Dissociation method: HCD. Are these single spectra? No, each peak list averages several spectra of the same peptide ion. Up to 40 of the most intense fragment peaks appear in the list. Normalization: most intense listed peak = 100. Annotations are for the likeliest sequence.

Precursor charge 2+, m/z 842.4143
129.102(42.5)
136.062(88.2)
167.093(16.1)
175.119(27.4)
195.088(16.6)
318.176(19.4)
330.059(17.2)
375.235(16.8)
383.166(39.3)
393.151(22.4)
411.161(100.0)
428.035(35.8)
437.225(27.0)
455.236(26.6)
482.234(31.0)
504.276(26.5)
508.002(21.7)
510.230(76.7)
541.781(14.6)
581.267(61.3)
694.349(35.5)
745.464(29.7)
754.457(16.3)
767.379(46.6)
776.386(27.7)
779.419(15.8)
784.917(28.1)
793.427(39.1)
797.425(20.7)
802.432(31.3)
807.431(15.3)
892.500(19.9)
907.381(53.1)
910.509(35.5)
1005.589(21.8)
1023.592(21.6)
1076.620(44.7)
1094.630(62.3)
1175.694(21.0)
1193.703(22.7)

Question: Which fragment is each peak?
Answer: 411.161: b(4)+, 510.230: b(5)+, 581.267: b(6)+, 129.102: y(1)-H2O+, 383.166: a(4)+, 793.427: precursor-H3PO4++, 694.349: b(7)+, 482.234: a(5)+, 776.386: y(14)-NH3++, 393.151: b(4)-H2O+, 318.176: y(3)+, 807.431: b(8)+

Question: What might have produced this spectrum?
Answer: DTGHVAIITQLH[Phospho]GNK
Match confidence: very strong, 99%

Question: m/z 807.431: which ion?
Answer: What appears at m/z 807.431 is b(8)+, namely the first 8 residues (DTGHVAII), charge 1+.